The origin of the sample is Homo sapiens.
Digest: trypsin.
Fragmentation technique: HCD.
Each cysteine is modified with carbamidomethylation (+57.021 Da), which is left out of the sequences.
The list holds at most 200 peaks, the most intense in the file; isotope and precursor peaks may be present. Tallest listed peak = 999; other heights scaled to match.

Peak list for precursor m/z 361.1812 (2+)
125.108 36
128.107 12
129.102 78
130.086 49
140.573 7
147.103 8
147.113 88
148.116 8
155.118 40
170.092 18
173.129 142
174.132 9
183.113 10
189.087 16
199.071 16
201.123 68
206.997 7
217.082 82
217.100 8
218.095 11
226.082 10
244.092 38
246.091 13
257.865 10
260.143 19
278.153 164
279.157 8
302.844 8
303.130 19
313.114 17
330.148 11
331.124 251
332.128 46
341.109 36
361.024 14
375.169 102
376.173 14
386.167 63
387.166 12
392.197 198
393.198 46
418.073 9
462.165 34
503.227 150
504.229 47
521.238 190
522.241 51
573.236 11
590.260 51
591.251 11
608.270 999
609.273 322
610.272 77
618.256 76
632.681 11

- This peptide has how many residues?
  Residues: 6.

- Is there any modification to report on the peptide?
  Modifications to report: none.

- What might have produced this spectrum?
  1. LSENMK [0.99]

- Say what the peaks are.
  129.10 y1-H2O+, 130.09 y1-NH3+, 147.11 y1+, 148.12 y1+ iso1, 173.13 a2+, 174.13 a2+ iso1, 183.11 b2-H2O+, 189.09 int SE-CO, 199.07 int SE-H2O, 201.12 b2+, 217.08 int SE, 218.10 int NM-CO, 226.08 int EN-H2O, 244.09 int EN, 246.09 int NM, 260.14 y2-H2O+, 278.15 y2+, 279.16 y2+ iso1, 313.11 int SEN-H2O, 331.12 int SEN, 332.13 int SEN iso1, 375.17 y3-NH3+, 376.17 y3-NH3+ iso1, 392.20 y3+, 393.20 y3+ iso1, 462.17 int SENM, 503.23 y4-H2O+, 504.23 y4-H2O+ iso1, 521.24 y4+, 522.24 y4+ iso1, 590.26 y5-H2O+, 608.27 y5+, 609.27 y5+ iso1, 610.27 y5+ iso2